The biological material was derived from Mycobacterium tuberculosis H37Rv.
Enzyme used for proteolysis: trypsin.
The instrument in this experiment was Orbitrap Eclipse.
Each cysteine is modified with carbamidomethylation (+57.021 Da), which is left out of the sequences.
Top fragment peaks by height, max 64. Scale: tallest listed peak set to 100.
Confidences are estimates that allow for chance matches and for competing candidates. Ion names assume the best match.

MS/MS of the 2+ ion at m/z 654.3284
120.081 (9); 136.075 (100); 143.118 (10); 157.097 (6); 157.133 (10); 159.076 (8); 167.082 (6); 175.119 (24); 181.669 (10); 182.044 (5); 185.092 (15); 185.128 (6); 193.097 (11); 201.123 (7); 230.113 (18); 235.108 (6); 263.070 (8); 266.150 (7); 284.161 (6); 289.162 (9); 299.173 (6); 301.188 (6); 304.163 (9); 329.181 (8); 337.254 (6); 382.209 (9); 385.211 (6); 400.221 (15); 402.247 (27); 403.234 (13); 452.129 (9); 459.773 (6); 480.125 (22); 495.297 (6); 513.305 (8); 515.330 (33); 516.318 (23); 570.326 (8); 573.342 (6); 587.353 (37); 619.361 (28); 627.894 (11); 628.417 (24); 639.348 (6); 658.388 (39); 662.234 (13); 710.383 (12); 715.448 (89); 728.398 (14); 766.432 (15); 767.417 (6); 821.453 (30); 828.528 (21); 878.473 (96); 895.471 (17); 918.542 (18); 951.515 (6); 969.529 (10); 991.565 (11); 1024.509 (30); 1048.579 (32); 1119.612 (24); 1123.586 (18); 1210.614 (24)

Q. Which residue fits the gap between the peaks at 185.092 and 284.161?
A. The step is 99.069; valine (V) has residue mass 99.068 and matches it.

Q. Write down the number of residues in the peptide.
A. Number of residues: 11.

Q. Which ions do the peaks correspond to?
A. y1 +R at 175.119 | y5 at 619.361 | y6 +F at 766.432 | y7 +E at 895.471 | y8 +E at 1024.509 | y9 +V at 1123.586 | y10 +S at 1210.614 | b2 +PS at 185.092 | b3 +V at 284.161 | b2-H2O at 167.082 | b3-H2O at 266.150 | a2 at 157.097 | immonium F at 120.081 | immonium Y at 136.075

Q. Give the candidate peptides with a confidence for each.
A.
1) PSVEEFPYAIR - 0.90

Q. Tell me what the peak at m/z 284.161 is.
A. It is b3 at m/z 284.161: the first 3 residues (PSV), charge 1+.